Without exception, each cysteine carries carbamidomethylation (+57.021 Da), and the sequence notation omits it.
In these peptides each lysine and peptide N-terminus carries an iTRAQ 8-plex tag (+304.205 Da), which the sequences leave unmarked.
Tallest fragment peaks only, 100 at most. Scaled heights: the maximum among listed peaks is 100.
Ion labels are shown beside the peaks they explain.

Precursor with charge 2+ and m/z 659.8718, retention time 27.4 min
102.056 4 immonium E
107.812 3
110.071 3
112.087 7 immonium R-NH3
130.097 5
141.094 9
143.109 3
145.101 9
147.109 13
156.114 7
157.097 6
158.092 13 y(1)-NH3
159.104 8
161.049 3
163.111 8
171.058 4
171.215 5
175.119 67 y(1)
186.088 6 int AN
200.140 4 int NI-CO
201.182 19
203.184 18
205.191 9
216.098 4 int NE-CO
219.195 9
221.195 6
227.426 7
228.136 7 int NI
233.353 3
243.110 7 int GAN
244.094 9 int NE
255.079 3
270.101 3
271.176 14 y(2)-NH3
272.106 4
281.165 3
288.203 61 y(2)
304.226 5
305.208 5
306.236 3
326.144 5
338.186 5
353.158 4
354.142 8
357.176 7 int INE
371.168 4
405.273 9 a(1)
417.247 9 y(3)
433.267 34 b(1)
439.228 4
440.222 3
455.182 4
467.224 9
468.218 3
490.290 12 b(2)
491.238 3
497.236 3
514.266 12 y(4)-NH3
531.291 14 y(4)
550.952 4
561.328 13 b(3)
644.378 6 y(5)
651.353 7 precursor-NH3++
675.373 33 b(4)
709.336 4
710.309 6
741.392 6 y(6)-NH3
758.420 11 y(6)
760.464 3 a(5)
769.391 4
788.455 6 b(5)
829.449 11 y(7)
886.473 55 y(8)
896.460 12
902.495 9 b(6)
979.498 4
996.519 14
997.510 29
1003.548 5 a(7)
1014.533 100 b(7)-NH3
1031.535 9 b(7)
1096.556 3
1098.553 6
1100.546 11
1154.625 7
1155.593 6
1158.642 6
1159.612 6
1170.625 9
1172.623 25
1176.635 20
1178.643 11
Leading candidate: QGANINEIR
How sure: 99%
Other candidates: none close
Modified residues: only the fixed ones | Calculated monoisotopic mass: 1317.7308 Da | Order taken from the database: none

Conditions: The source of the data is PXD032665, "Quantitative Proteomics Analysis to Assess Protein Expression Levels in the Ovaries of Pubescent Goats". Sample from Capra hircus. The sample: strain: Anhui white goat; material: ovary; itraq mix: prepubertal and pubertal ovaries. Digestion was done with trypsin. The instrument was Q Exactive HF.